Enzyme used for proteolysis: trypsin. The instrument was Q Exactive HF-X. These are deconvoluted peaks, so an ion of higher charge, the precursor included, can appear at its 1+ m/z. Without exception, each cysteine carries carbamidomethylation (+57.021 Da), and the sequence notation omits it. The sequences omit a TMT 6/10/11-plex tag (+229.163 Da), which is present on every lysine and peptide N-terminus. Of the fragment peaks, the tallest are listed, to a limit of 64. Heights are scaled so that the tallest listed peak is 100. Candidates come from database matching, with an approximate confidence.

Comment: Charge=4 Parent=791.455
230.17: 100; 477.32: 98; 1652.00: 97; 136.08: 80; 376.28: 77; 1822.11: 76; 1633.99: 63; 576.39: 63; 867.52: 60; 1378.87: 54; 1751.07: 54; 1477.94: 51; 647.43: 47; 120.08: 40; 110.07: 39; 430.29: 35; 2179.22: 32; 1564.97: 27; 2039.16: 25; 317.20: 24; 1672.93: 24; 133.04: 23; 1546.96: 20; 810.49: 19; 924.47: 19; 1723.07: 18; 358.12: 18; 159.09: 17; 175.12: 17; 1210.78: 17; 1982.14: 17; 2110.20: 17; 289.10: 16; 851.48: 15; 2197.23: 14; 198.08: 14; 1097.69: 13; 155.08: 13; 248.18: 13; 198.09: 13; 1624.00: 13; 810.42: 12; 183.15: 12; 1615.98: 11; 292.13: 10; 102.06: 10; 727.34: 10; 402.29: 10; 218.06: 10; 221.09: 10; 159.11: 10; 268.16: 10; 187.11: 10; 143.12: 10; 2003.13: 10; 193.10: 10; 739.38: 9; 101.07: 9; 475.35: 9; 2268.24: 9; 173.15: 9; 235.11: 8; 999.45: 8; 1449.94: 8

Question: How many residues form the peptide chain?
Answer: Length: 27 residues.

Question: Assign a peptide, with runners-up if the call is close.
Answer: SIPTLISRLPAVSSVACGASVGYAVTK
Estimated confidence: 99%
Not ruled out: none

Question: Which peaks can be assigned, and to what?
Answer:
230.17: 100 tag ion; 477.32: 98 y2; 1652.00: 97 b14; 136.08: 80 imm Y; 376.28: 77 y1; 1822.11: 76 b16; 1633.99: 63 b14-H2O; 576.39: 63 y3; 867.52: 60 y6; 1378.87: 54 b11; 1751.07: 54 b15; 1477.94: 51 b12; 647.43: 47 y4; 120.08: 40 unassigned; 110.07: 39 unassigned; 430.29: 35 b2; 2179.22: 32 b20-H2O; 1564.97: 27 b13; 2039.16: 25 b18; 317.20: 24 b1; 1672.93: 24 unassigned; 133.04: 23 imm C(cam); 1546.96: 20 b13-H2O; 810.49: 19 y5; 924.47: 19 unassigned; 1723.07: 18 a15; 358.12: 18 unassigned; 159.09: 17 unassigned; 175.12: 17 unassigned; 1210.78: 17 b9; 1982.14: 17 b17; 2110.20: 17 b19; 289.10: 16 internal ACG; 851.48: 15 unassigned; 2197.23: 14 b20; 198.08: 14 unassigned; 1097.69: 13 b8; 155.08: 13 unassigned; 248.18: 13 unassigned; 198.09: 13 unassigned; 1624.00: 13 a14; 810.42: 12 unassigned; 183.15: 12 unassigned; 1615.98: 11 unassigned; 292.13: 10 internal GYA; 102.06: 10 unassigned; 727.34: 10 unassigned; 402.29: 10 a2; 218.06: 10 internal CG; 221.09: 10 internal GY; 159.11: 10 internal VS-CO; 268.16: 10 unassigned; 187.11: 10 internal VS; 143.12: 10 unassigned; 2003.13: 10 unassigned; 193.10: 10 internal GY-CO; 739.38: 9 unassigned; 101.07: 9 unassigned; 475.35: 9 unassigned; 2268.24: 9 unassigned; 173.15: 9 unassigned; 235.11: 8 internal YA; 999.45: 8 unassigned; 1449.94: 8 a12

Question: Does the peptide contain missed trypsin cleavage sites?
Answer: missed=1; after R8.

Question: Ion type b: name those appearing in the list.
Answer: b1, b2, b8, b9, b11, b12, b13, b14, b15, b16, b17, b18, b19 and b20.